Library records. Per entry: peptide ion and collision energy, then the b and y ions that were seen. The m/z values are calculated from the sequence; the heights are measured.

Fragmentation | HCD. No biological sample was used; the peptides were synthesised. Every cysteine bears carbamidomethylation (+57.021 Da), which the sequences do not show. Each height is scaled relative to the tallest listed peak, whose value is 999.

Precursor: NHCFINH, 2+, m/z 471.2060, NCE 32
	(156.0768 989) y1
	(252.1091 999) b2
	(270.1197 410) y2
	(280.1077 130) b4^2+
	(383.2037 100) y3
	(412.1398 250) b3
	(414.1845 270) y6^2+
	(530.2722 130) y4
	(559.2082 200) b4
	(672.2922 180) b5
	(690.3028 290) y5
	(786.3351 40) b6

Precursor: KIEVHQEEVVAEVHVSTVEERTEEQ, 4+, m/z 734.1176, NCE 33
	(147.0764 573) y1
	(242.1863 80) b2
	(276.1190 53) y2
	(304.1818 173) b5^2+
	(368.2110 320) b6^2+
	(371.2289 120) b3
	(405.1616 13) y3
	(432.7323 360) b7^2+
	(470.2973 133) b4
	(497.2536 892) b8^2+
	(506.2093 27) y4
	(543.2861 373) b14^3+
	(546.7878 626) b9^2+
	(576.3090 80) b15^3+
	(596.3220 426) b10^2+
	(605.3196 67) b16^3+
	(607.3562 626) b5
	(631.8406 400) b11^2+
	(662.3104 186) y5
	(696.3619 626) b12^2+
	(722.3392 440) y12^2+
	(745.8961 147) b13^2+
	(771.8734 120) y13^2+
	(791.3530 320) y6
	(814.4255 93) b14^2+
	(822.0577 80) y21^3+
	(836.3947 67) y14^2+
	(863.9598 40) b15^2+
	(864.4574 107) b7
	(871.9132 200) y15^2+
	(886.7838 53) b23^3+
	(898.0947 40) y23^3+
	(920.3956 386) y7
	(929.7980 27) b24^3+
	(935.7894 93) y24^3+
	(970.9816 93) y17^2+
	(993.5000 133) b8
	(1019.4640 213) y8
	(1035.5029 53) y18^2+
	(1092.5684 120) b9
	(1100.0242 53) y19^2+
	(1120.5117 253) y9
	(1207.5437 999) y10
	(1306.6121 280) y11
	(1391.7166 27) b12
	(1443.6710 53) y12

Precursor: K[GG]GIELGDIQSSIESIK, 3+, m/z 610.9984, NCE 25
	(147.1128 50) y1
	(260.1969 30) y2
	(300.1666 10) b2
	(347.2289 80) y3
	(382.2134 30) y7^2+
	(413.2507 50) b3
	(414.2165 140) b7^2+
	(446.2427 100) y8^2+
	(470.7585 100) b8^2+
	(476.2715 80) y4
	(502.7848 60) y9^2+
	(534.7878 100) b9^2+
	(542.2933 110) b4
	(578.3038 60) b10^2+
	(589.3555 90) y5
	(655.3774 150) b5
	(676.3876 240) y6
	(712.3988 60) b6
	(742.8832 20) b13^2+
	(763.4196 929) y7
	(827.4258 999) b7
	(891.4782 519) y8
	(940.5098 290) b8
	(1004.5623 20) y9
	(1068.5684 20) b9

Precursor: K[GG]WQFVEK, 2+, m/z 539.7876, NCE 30
	(147.1128 999) y1
	(276.1554 420) y2
	(375.2238 320) y3
	(429.2245 310) b2
	(522.2922 599) y4
	(557.2831 170) b3
	(650.3508 769) y5
	(704.3514 290) b4
	(803.4199 170) b5
	(836.4301 669) y6
	(932.4625 120) b6

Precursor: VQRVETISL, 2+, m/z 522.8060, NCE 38
	(132.1019 539) y1
	(219.1339 929) y2
	(228.1343 50) b2
	(306.6768 40) b5^2+
	(357.2007 60) b6^2+
	(384.2354 140) b3
	(457.2587 10) b8^2+
	(483.3038 60) b4
	(612.3464 480) b5
	(713.3940 999) b6
	(817.4778 50) y7
	(826.4781 300) b7
	(913.5101 110) b8
	(945.5364 30) y8

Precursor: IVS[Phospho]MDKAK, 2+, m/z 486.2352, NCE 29
	(147.1128 470) y1
	(213.1598 509) b2
	(218.1499 160) y2
	(346.2449 190) y3
	(429.6932 120) y7^2+
	(461.2718 180) y4
	(592.3123 280) y5
	(759.3107 999) y6
	(858.3791 170) y7

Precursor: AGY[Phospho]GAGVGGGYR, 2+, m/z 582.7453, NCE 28
	(129.0659 60) b2
	(175.1190 50) y1
	(338.1823 30) y2
	(372.0955 360) b3
	(395.2037 50) y3
	(429.1170 290) b4
	(452.2252 130) y4
	(500.1541 150) b5
	(509.2467 999) y5
	(518.7160 40) y10^2+
	(547.2267 140) y11^2+
	(557.1755 100) b6
	(608.3151 210) y6
	(656.2440 100) b7
	(665.3365 779) y7
	(713.2654 20) b8
	(736.3737 250) y8
	(793.3951 589) y9
	(1036.4248 120) y10
	(1093.4463 20) y11